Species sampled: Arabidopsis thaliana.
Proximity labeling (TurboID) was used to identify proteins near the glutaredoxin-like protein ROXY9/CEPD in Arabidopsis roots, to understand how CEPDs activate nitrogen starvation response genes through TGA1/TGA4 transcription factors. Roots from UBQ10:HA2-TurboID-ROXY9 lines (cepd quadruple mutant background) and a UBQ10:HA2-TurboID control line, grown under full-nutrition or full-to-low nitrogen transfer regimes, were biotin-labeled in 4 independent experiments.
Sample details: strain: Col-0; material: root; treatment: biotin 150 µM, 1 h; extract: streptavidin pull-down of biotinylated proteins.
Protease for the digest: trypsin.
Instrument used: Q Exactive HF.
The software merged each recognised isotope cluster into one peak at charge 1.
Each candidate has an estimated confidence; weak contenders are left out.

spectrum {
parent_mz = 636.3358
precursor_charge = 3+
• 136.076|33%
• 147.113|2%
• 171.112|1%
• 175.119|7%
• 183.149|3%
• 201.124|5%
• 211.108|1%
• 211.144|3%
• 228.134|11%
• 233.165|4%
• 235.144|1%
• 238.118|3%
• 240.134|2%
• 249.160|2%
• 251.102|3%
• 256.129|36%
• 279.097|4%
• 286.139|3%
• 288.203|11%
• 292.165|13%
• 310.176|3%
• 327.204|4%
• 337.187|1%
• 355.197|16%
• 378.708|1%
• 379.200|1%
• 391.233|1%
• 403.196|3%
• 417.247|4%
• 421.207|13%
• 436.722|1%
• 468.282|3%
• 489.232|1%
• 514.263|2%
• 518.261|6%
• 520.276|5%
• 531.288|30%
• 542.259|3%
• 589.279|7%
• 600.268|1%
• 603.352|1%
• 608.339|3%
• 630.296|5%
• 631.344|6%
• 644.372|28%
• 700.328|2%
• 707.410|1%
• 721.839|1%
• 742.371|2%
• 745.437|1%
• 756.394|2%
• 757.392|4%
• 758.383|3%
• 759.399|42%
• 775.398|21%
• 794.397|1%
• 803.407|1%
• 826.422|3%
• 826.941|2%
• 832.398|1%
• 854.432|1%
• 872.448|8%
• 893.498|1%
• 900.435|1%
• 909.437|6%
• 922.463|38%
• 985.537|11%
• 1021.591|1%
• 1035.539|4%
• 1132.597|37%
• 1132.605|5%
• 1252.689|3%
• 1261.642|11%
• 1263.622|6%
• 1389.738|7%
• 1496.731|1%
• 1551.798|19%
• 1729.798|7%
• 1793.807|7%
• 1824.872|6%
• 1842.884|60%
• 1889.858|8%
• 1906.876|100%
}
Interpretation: (+27.99)-NLVYKEPLYDINELR (fairly confident, 85%)
Modified residues: formylation on the N-terminus | Molecular formula: C87H135N21O27 | Calculated monoisotopic mass: 1905.9836 Da | Precursor error: +1.0 ppm | Backbone bonds with an ion: 13 of 14 | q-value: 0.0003 | Neutral mass: 1905.986 Da | Order not fixed by the main ion series: N1-L2
Interpreted peaks: 175.12 = y1+, 288.20 = y2+, 417.25 = y3+, 531.29 = y4+, 644.37 = y5+, 759.40 = y6+, 922.46 = y7+, 1035.54 = y8+, 1132.60 = y9+, 1261.64 = y10+, 1389.74 = y11+, 256.13 = b2+, 355.20 = b3+, 518.26 = b4+, 775.40 = b6+, 872.45 = b7+, 985.54 = b8+, 1263.62 = b10+, 514.26 = y4-NH3+, 742.37 = y6-NH3+, 238.12 = b2-H2O+, 337.19 = b3-H2O+, 757.39 = b6-H2O+, 379.20 = b6-H2O++, 854.43 = b7-H2O+, 228.13 = a2+, 327.20 = a3+, 183.15 = PL-CO internal, 211.14 = PL internal, 251.10 = YD-CO internal, 279.10 = YD internal, 292.17 = YK internal, 391.23 = VYK internal, 403.20 = YKE-H2O internal, 421.21 = YKE internal, 468.28 = KEPL internal, 489.23 = PLYD internal, 520.28 = VYKE internal, 136.08 = immonium Y